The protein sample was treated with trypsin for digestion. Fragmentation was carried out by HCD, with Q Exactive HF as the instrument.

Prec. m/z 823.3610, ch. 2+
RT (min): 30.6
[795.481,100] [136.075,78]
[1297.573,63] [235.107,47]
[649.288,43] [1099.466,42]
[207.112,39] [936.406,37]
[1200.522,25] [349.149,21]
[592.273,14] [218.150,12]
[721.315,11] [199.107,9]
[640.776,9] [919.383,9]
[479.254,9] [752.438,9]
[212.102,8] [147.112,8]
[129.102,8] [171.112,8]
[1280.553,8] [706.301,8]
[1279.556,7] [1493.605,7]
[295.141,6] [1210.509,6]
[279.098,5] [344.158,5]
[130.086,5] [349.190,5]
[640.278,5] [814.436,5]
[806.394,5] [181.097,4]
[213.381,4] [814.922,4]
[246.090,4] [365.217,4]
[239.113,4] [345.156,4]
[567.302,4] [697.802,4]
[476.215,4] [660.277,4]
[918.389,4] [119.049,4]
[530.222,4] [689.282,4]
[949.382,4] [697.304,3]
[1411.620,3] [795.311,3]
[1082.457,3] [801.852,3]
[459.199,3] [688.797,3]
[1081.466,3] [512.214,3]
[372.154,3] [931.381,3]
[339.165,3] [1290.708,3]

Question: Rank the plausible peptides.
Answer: YANPTYNTENEMAK, probability 99%

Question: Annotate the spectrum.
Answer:
* 147.112 = y1
* 218.150 = y2
* 349.190 = y3
* 592.273 = y5
* 721.315 = y6
* 936.406 = y8
* 1099.466 = y9
* 1200.522 = y10
* 1297.573 = y11
* 649.288 = y11^2
* 1411.620 = y12
* 706.301 = y12^2
* 235.107 = b2
* 349.149 = b3
* 129.102 = y1-H2O
* 130.086 = y1-NH3
* 918.389 = y8-H2O
* 919.383 = y8-NH3
* 1081.466 = y9-H2O
* 1082.457 = y9-NH3
* 1279.556 = y11-H2O
* 1280.553 = y11-NH3
* 640.278 = y11-H2O^2
* 640.776 = y11-NH3^2
* 697.304 = y12-H2O^2
* 697.802 = y12-NH3^2
* 530.222 = b5-NH3
* 207.112 = a2
* 171.112 = internal PT-CO
* 181.097 = internal PT-H2O
* 199.107 = internal PT
* 212.102 = internal NP
* 476.215 = internal NPTY
* 136.075 = immonium Y

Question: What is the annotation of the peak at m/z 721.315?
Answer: The peak at m/z 721.315 is assigned to y6, which represents the last 6 residues (ENEMAK), charge 1+.

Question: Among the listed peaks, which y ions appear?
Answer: y1, y2, y3, y5, y6, y8, y9, y10, y11 and y12.

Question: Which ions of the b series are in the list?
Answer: b2 and b3.